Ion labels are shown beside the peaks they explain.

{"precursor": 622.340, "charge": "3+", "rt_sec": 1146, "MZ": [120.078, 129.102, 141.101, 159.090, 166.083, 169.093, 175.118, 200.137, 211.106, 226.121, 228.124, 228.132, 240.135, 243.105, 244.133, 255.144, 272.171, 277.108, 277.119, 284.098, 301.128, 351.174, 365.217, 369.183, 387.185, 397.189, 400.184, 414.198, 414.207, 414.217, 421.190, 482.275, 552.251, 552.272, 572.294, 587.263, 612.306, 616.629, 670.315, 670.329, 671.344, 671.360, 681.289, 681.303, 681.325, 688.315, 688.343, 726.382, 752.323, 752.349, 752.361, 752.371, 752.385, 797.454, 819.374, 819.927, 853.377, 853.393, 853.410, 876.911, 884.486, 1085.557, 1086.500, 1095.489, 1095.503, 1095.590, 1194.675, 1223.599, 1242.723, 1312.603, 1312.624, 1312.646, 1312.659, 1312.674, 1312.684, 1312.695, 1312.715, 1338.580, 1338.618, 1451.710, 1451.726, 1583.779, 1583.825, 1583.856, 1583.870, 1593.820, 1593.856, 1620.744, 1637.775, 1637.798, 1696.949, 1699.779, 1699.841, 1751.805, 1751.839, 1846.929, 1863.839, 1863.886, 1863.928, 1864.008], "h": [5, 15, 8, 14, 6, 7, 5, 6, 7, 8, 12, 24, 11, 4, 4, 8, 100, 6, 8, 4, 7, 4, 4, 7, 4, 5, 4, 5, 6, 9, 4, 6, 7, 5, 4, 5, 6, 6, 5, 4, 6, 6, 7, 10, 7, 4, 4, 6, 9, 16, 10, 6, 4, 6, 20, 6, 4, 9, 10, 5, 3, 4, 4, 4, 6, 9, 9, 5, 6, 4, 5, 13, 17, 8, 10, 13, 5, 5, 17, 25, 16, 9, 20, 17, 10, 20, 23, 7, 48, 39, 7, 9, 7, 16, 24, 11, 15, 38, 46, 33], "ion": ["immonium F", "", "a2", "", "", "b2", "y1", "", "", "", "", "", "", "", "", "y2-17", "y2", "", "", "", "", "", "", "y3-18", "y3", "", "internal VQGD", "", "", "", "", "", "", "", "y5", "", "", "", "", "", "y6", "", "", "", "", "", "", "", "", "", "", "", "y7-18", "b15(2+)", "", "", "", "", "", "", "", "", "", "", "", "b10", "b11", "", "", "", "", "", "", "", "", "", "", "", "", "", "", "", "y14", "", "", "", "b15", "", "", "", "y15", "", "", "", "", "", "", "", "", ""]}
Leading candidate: APLPQDRGFLVVQGDPR [almost certain]
Chemical formula: C83H133N25O24; Intensity explained: 21%; Cleavages seen: 8 of 16; Taxon: Homo sapiens; Measured neutral mass: 1863.998 Da; Residues the ladder does not order: A1-P2, P4-L10, Q13-G14

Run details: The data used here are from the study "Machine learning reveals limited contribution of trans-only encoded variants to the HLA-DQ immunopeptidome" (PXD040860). Sample species: Homo sapiens. Sample details: run type: fraction series; strain: IHW09031; material: HLA-homozygous B lymphoblastoid cells; medium: RPMI with 15% fetal bovine serum and sodium pyruvate; extract: HLA-DQ-bound peptides (SPVL3 antibody affinity eluate); fraction: RP-HPLC fraction 21. Digestion: none; peptides measured without protease treatment. Spectra were acquired on TripleTOF 5600.